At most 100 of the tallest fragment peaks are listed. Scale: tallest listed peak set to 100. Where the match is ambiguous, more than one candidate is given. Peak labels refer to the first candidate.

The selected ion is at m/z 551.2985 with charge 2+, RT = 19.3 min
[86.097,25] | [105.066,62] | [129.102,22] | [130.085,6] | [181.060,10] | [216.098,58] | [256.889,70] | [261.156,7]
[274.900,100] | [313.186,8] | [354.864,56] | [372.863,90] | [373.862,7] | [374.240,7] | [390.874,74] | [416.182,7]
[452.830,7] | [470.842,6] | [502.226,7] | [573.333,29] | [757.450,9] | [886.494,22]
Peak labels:
| m/z | ion |
|---|---|
| 86.097 | immonium L/I |
| 129.102 | y1-H2O+ |
| 130.085 | y1-NH3+ |
| 216.098 | b2+ |
| 261.156 | y2+ |
| 313.186 | internal IAQ |
| 374.240 | y3+ |
| 416.182 | b4+ |
| 573.333 | y5+ |
| 757.450 | y7+ |
| 886.494 | y8+ |
Leading candidate: SQEAIAQLNK 99%
Elemental formula: C46H80N14O17
Calculated monoisotopic mass: 1100.5826 Da
Matched intensity: 29%
Bond coverage: 6 of 9
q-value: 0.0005
Observed mass: 1100.582 Da

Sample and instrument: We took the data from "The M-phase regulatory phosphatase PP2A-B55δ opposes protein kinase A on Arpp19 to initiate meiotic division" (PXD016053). Sample from Xenopus laevis. Proteins were cut into peptides with trypsin. Analysis was carried out on Q Exactive Plus.